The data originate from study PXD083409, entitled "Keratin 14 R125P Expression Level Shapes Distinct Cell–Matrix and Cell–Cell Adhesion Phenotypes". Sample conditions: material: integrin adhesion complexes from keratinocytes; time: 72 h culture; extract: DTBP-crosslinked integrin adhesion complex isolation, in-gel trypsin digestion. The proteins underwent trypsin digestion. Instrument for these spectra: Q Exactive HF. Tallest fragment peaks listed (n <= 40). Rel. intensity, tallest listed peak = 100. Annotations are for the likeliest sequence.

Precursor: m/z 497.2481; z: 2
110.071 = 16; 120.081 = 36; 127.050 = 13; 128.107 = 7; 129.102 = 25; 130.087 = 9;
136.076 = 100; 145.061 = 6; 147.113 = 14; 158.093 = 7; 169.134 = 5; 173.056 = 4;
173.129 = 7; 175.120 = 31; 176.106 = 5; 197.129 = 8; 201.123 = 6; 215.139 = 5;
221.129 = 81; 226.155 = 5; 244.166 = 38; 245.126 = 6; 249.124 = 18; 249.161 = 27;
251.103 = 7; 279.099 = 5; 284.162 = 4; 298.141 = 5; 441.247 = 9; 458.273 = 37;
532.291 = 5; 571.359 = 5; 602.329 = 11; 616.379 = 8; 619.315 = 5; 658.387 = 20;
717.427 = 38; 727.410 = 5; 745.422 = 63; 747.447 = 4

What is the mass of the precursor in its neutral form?
Applying (m/z − 1.00728) × 2 yields 992.482 Da.

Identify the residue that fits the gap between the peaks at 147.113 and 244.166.
The observed gap, 97.053, agrees with the residue mass of proline (P), 97.053.

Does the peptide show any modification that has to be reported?
No reportable modification.

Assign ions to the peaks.
y1 +K at 147.113; y2 +P at 244.166; y6 at 658.387; b2 +GD at 173.056; y1-H2O at 129.102; y1-NH3 at 130.087; y2-H2O at 226.155; a2 at 145.061; imm. Y at 136.076

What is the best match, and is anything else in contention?
GDYDVTVPK, 0.99

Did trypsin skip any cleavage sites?
Zero.